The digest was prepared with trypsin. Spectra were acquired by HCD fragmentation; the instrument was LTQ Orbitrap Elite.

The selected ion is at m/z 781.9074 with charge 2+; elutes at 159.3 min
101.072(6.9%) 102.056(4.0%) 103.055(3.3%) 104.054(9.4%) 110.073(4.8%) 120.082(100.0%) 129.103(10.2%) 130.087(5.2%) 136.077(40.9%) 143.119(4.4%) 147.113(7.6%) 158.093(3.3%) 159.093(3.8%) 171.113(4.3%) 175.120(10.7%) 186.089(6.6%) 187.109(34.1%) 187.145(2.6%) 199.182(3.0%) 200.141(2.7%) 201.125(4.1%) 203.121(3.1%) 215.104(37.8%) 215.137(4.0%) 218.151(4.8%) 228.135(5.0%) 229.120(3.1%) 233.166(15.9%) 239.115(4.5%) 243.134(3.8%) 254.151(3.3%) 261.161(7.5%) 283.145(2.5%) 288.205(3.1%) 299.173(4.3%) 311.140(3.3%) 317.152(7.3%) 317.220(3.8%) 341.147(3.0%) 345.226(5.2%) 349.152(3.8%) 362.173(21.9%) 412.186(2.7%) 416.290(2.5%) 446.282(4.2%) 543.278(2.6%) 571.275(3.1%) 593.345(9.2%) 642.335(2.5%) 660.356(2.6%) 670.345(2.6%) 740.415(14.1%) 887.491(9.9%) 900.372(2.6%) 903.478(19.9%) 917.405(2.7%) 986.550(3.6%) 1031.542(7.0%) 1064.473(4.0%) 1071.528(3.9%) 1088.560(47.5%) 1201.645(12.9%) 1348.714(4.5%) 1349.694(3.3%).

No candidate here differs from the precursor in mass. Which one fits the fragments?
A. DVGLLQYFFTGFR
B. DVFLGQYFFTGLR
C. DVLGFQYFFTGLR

Candidate B. Matched fragment ions of the b and y series: 3 for A, 12 for B and 9 for C.

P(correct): 99%
Annotated peaks: 175.120 is y1 +R, 288.205 is y2 +L, 345.226 is y3 +G, 593.345 is y5 +FT, 740.415 is y6 +F, 903.478 is y7 +Y, 1031.542 is y8 +Q, 1088.560 is y9 +G, 1201.645 is y10 +L, 1348.714 is y11 +F, 215.104 is b2 +DV, 362.173 is b3 +F, 158.093 is y1-NH3, 1071.528 is y9-NH3, 642.335 is b6-H2O, 187.109 is a2, 143.119 is int(LG-CO), 171.113 is int(LG), 186.089 is int(GQ), 233.166 is int(FL-CO), 261.161 is int(FL), 283.145 is int(YF-CO), 299.173 is int(LGQ), 311.140 is int(YF), 349.152 is int(GQY), 101.072 is immonium Q, 120.082 is immonium F, 136.077 is immonium Y